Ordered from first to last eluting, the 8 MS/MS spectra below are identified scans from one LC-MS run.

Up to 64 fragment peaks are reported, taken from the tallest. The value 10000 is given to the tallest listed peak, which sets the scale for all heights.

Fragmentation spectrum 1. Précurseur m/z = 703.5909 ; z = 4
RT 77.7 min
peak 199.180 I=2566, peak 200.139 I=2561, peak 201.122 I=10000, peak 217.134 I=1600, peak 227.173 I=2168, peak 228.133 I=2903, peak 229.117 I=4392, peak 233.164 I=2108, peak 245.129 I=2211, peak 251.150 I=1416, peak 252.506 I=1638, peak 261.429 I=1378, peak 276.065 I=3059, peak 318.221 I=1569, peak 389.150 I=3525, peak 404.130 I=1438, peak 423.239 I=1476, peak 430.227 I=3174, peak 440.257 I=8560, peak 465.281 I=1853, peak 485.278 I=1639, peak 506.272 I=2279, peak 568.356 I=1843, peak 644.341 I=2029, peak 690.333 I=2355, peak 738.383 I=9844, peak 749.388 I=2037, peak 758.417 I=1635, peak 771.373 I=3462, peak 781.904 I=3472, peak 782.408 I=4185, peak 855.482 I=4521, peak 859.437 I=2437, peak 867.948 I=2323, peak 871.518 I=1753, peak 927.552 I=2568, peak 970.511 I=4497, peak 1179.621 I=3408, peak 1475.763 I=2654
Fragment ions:
a2+: 201.122
b2+: 229.117
int. HI: 251.150
int. C(cam)D: 276.065
int. C(cam)DL: 389.150
y4-NH3+: 423.239
y4+: 440.257
int. PGTHI: 506.272
y5+: 568.356
y13++: 738.383
y14++: 781.904
y14++ iso1: 782.408
y7+: 855.482
y16-NH3++: 859.437
y16++: 867.948
y8+: 970.511
y13+: 1475.763
Candidate: DIQC(cam)DLFGGAATSPGTHIDWTKPPAR, probability 90%
From protein: Rhodanese domain-containing protein (NITMOv2_1005, A0A0K2GA36)

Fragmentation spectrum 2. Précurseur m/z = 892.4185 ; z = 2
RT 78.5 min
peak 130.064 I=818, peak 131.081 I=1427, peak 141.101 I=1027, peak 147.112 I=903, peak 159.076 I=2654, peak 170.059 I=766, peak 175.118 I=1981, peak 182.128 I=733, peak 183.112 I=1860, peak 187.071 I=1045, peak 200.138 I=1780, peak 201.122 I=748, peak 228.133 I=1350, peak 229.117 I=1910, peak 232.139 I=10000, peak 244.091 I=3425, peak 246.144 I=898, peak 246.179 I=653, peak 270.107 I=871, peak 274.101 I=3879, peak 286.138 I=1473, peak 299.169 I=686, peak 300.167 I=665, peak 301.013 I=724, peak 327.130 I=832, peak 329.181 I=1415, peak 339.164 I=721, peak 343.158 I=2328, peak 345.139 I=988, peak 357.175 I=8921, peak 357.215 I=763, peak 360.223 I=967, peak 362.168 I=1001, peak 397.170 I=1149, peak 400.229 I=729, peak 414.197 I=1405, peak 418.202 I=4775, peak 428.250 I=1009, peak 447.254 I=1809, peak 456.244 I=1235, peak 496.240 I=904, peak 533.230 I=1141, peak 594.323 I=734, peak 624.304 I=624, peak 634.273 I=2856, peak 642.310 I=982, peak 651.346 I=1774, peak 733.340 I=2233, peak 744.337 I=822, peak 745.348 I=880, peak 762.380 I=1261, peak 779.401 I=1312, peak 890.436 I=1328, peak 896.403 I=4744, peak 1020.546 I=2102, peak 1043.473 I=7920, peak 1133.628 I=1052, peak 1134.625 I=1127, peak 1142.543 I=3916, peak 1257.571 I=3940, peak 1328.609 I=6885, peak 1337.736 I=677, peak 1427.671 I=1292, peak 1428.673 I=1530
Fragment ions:
y1+: 175.118
int. AD: 187.071
int. QV-CO: 200.138
a2+: 201.122
int. QV: 228.133
b2+: 229.117
y2+: 232.139
int. DQ: 244.091
int. VAD: 286.138
int. QVA: 299.169
a3+: 329.181
b3-H2O+: 339.164
int. DQV: 343.158
b3+: 357.175
int. DVF: 362.168
int. DQVA: 414.197
y4+: 418.202
a4+: 428.250
b4+: 456.244
y5+: 533.230
y6+: 634.273
b6+: 642.310
y7+: 733.340
y8+: 896.403
y9+: 1043.473
y10+: 1142.543
y11+: 1257.571
y12+: 1328.609
y13+: 1427.671
y13+ iso1: 1428.673
Candidate: LDQVADVFYVTDADGR, probability 90%
From protein: Bifunctional uridylyltransferase/uridylyl-removing enzyme (glnD, A0A0K2GAR8)
Likely also present: SADATGFLLQQGFSNVK [z=2] - y1+ 147.112, b2+ 159.076, y2+ 246.179, b3+ 274.101, b4+ 345.139, y3+ 360.223, y4+ 447.254, y5+ 594.323, y6+ 651.346, y7+ 779.401, y9+ 1020.546, y10+ 1133.628

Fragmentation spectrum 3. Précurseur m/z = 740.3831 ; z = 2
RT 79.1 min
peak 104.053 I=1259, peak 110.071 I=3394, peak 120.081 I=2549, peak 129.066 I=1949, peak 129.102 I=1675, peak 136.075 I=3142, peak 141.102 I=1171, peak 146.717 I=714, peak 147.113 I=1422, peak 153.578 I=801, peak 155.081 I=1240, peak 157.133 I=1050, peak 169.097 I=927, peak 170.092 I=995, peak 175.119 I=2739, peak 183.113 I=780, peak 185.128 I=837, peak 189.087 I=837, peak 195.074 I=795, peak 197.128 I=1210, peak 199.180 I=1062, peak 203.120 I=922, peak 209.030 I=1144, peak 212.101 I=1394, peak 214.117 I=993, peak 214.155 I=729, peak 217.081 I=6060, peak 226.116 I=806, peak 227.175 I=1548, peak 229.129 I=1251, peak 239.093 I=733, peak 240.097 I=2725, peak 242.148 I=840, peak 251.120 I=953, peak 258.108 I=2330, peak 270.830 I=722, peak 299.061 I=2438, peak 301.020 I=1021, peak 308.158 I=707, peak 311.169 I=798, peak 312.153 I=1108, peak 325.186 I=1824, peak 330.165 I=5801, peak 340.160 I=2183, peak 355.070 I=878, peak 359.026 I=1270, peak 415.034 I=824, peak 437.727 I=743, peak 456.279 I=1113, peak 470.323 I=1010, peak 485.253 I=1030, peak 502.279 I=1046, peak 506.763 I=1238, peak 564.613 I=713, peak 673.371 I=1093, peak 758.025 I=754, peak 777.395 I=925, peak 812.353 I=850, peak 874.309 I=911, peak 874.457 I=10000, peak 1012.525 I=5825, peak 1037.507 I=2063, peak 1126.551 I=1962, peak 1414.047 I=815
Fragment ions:
imm. M: 104.053
imm. F: 120.081
imm. Y: 136.075
y1+: 175.119
a2+: 189.087
b2+: 217.081
int. PGA: 226.116
b3-H2O+: 312.153
b3+: 330.165
y8++: 437.727
y4-NH3+: 485.253
y4+: 502.279
y7+: 777.395
y8+: 874.457
y9+: 1037.507
Candidate: SEILYPGAFPMVR, probability 99%
From protein: TIGR00266 family protein (NITMOv2_4561, A0A0K2GJ25)

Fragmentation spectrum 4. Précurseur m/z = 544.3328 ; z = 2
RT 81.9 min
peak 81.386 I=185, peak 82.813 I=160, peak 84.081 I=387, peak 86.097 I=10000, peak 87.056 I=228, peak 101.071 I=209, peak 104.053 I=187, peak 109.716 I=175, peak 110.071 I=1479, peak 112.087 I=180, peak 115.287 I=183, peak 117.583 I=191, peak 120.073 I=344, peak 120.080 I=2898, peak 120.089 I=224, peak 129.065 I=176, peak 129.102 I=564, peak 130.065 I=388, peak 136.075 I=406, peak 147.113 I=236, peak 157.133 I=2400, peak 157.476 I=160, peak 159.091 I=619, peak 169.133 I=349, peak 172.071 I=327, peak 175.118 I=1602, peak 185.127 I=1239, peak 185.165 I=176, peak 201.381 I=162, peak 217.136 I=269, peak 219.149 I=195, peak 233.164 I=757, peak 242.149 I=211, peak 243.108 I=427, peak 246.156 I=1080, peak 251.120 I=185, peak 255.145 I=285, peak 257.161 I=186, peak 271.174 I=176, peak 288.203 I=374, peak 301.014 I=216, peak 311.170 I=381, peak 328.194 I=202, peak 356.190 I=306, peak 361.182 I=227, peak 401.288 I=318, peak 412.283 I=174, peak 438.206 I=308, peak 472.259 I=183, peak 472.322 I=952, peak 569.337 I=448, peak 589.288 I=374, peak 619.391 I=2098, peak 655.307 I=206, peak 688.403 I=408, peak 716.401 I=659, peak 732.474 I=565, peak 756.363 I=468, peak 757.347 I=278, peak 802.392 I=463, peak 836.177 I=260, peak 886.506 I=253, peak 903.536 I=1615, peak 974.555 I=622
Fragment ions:
imm. L/I: 86.097
imm. N: 87.056
int. AG-CO: 101.071
imm. R-NH3: 112.087
imm. F: 120.080
int. AG: 129.065
a2+: 157.133
int. GN: 172.071
y1+: 175.118
b2+: 185.127
b3+: 242.149
int. AGN: 243.108
y2-NH3+: 271.174
y2+: 288.203
a4+: 328.194
b4+: 356.190
y3+: 401.288
y4+: 472.322
y5+: 619.391
y6+: 732.474
y8-NH3+: 886.506
y8+: 903.536
Candidate: LAGNLFAILR, probability 99%
From protein: Putative restriction endonuclease domain-containing protein (NITMOv2_3523, A0A0K2GG39)

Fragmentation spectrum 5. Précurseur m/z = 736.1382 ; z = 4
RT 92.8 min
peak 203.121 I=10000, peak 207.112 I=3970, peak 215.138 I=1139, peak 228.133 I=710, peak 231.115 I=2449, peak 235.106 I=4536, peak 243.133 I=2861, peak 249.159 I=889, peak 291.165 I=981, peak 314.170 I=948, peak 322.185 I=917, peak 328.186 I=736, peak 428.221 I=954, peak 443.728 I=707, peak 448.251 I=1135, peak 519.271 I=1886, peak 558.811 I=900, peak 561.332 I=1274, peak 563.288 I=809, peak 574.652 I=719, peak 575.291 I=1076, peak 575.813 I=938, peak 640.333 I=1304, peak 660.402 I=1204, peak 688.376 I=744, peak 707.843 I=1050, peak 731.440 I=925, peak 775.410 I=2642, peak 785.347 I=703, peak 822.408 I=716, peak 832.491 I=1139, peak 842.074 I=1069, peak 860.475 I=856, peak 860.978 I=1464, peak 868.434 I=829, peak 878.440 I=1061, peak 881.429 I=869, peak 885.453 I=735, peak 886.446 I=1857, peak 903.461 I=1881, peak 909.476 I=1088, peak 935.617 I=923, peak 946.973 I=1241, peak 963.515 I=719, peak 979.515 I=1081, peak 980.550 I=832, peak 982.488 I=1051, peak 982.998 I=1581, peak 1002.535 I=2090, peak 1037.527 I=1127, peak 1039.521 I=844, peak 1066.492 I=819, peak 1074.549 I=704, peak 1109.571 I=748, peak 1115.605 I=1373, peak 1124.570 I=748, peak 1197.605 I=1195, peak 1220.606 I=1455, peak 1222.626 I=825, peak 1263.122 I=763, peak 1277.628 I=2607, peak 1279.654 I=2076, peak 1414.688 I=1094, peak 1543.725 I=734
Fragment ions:
a2+: 207.112
b2+: 235.106
y3+: 291.165
int. AIE: 314.170
y4+: 428.221
y8-NH3++: 443.728
y5+: 575.291
y6+: 688.376
y7+: 775.410
y8-H2O+: 885.453
y8-NH3+: 886.446
y8+: 903.461
y9+: 1002.535
y10+: 1115.605
Candidate: YAIEAPVSRPDGTVQLELVQSLFHSGK, probability 90%
From protein: NADH-quinone oxidoreductase (nuoG, A0A0K2G7Z6)
Likely also present: MVANMDEALAHIVEHGPC(cam)MTAVIATTR [z=4] - b2+ 231.115, y4+ 448.251, y5+ 561.332, y6+ 660.402, y7+ 731.440, y8+ 832.491, y11+ 1220.606, y12+ 1277.628, y13+ 1414.688, y14+ 1543.725

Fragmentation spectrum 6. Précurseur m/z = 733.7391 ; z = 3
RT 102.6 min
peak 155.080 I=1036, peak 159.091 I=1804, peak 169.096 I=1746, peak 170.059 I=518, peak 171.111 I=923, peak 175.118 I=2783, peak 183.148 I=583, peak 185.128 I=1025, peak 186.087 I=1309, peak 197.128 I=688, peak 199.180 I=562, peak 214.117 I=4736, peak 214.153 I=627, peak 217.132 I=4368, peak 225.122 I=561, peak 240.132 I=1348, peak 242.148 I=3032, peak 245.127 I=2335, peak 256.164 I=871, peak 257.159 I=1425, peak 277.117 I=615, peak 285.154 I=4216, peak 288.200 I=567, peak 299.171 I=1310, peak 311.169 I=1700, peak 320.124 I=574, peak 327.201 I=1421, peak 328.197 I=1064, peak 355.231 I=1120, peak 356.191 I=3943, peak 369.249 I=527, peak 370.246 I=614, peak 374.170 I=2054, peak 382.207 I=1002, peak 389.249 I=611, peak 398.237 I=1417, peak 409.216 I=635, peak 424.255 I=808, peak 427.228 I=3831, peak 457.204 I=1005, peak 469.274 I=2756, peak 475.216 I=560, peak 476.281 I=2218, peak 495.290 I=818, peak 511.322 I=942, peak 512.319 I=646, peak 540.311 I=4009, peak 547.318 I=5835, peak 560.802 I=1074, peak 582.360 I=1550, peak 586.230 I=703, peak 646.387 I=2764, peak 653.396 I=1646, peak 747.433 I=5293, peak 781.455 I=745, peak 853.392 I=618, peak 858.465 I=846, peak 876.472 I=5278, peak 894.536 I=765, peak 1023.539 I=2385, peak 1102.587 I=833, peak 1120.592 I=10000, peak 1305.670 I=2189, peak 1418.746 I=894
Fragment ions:
int. LG: 171.111
y1+: 175.118
int. AL: 185.128
int. GQ: 186.087
b3+: 214.117
int. LQ-CO: 214.153
int. PF-CO: 217.132
int. LQ: 242.148
int. PF: 245.127
int. AAL: 256.164
a4+: 257.159
int. FE: 277.117
b4+: 285.154
y2+: 288.200
int. QLG: 299.171
int. AAAL: 327.201
a5+: 328.197
int. LLQ: 355.231
b5+: 356.191
int. AALL: 369.249
int. PFE: 374.170
y3+: 389.249
b6-H2O+: 409.216
b6+: 427.228
int. PFET: 475.216
y4+: 476.281
a7+: 512.319
b7+: 540.311
y5+: 547.318
y10++: 560.802
y6+: 646.387
b8+: 653.396
y7+: 747.433
b9+: 781.455
y8-H2O+: 858.465
y8+: 876.472
b10+: 894.536
y9+: 1023.539
y10-H2O+: 1102.587
y10+: 1120.592
y12+: 1305.670
y13+: 1418.746
Candidate: AAAAAALLQLGQPFETVASTLR, probability 99%
From protein: HEAT repeat domain-containing protein (NITMOv2_3656, A0A0K2GGG0)

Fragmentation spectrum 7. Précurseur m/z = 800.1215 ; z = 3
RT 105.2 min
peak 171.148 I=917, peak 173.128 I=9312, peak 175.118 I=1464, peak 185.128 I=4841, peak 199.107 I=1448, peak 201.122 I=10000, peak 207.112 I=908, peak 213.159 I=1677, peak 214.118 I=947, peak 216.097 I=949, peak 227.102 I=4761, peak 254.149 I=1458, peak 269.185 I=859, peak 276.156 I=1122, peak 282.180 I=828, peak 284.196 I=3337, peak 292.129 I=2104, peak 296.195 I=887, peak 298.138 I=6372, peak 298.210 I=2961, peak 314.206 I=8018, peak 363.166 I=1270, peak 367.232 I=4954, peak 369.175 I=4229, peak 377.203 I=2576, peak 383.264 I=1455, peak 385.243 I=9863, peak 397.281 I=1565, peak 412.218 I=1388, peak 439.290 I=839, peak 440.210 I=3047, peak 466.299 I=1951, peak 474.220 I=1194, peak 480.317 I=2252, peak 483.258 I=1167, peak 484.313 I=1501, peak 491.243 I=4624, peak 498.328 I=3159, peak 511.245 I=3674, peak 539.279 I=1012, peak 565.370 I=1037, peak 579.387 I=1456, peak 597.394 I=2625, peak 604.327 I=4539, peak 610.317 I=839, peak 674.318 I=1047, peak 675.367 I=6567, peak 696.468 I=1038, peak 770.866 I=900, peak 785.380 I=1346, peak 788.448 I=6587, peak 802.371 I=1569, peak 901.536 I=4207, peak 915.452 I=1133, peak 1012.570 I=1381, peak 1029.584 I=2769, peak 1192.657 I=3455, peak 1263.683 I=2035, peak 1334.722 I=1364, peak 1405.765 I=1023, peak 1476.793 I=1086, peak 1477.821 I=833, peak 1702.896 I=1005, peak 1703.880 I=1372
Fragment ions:
a2+: 173.128
int. IA: 185.128
int. PE-CO: 199.107
b2+: 201.122
int. IV: 213.159
int. AAA: 214.118
int. NT: 216.097
int. PE: 227.102
y2+: 276.156
int. AIV: 284.196
int. YQ: 292.129
b3-H2O+: 296.195
int. PEA: 298.138
int. IIA: 298.210
b3+: 314.206
int. AYQ: 363.166
b4-H2O+: 367.232
int. PEAA: 369.175
y3+: 377.203
int. AIVV: 383.264
b4+: 385.243
int. IAIV: 397.281
int. PEAAA: 440.210
y4-NH3+: 474.220
b5-H2O+: 480.317
y4+: 491.243
b5+: 498.328
int. PEAAAA: 511.245
b6-H2O+: 579.387
b6+: 597.394
y5+: 604.327
y6+: 675.367
b7+: 696.468
y7+: 788.448
y8+: 901.536
y9-NH3+: 1012.570
y9+: 1029.584
y10+: 1192.657
y11+: 1263.683
y12+: 1334.722
y13+: 1405.765
y14+: 1476.793
y16+: 1702.896
Candidate: SIIAIVVPEAAAAYQILALNTEK, probability 99%
From protein: ParB-like N-terminal domain-containing protein (NITMOv2_0036, A0A0K2G6C6)

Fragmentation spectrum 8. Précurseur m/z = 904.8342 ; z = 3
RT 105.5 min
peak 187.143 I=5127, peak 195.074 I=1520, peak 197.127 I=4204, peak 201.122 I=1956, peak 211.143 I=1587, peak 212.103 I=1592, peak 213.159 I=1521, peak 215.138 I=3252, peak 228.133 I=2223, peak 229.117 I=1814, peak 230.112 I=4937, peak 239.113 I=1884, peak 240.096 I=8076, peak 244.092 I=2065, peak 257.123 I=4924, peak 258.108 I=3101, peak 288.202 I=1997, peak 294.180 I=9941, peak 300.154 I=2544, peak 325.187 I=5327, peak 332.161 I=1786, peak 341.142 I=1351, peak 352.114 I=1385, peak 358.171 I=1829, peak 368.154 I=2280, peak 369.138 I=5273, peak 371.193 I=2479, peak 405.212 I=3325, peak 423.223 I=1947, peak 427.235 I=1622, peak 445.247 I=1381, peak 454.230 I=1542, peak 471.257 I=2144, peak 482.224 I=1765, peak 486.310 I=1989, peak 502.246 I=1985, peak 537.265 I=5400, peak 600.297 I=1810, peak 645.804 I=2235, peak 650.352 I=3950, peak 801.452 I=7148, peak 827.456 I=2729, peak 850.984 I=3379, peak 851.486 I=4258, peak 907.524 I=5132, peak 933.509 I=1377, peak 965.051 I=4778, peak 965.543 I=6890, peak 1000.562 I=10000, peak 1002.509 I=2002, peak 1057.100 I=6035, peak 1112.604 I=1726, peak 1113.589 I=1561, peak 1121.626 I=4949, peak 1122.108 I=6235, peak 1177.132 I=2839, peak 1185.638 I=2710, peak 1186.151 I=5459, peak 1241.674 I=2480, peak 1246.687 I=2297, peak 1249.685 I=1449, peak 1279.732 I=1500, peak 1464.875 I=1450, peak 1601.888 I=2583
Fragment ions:
a2+: 187.143
b2-H2O+: 197.127
int. DL-CO: 201.122
int. TQ-H2O: 212.103
int. LV: 213.159
b2+: 215.138
int. LN: 228.133
int. DL: 229.117
int. TQ: 230.112
int. QE-H2O: 240.096
int. NE: 244.092
int. QQ: 257.123
int. QE: 258.108
y2+: 294.180
int. LAD: 300.154
b3-H2O+: 325.187
int. TQQ: 358.171
int. QEL: 371.193
y3-H2O+: 405.212
y3+: 423.223
b4-NH3+: 454.230
b4+: 471.257
y4+: 537.265
b5+: 600.297
y5+: 650.352
y15++: 801.452
y16++: 850.984
y16++ iso1: 851.486
y17++: 907.524
y8-H2O+: 933.509
y18++: 965.051
y19++: 1000.562
y20++: 1057.100
y21-H2O++: 1112.604
y21++: 1121.626
y22-NH3++: 1177.132
y22++: 1185.638
y11+: 1246.687
y23++: 1249.685
y15+: 1601.888
Candidate: LTQQELADLVGAARPVVSTILNEFK, probability 99%
From protein: Transcriptional regulator, Crp/Fnr family (NITMOv2_1669, A0A0K2GAU4)

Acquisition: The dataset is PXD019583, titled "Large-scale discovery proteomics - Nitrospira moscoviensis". Organism: Nitrospira moscoviensis. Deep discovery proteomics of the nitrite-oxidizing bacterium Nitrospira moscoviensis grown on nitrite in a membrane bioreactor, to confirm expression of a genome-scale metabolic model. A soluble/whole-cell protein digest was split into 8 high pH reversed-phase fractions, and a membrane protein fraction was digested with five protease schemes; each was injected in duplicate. The sample: run type: fraction series; strain: M-1; genome: NZ_CP011801.1; material: cells; medium: NOB mineral salts medium with nitrite; setting: membrane bioreactor, steady state; extract: soluble protein fraction, high pH reversed-phase fractionated; fraction: high pH fraction 8. Digest: trypsin. What were the spectra measured on? Q Exactive.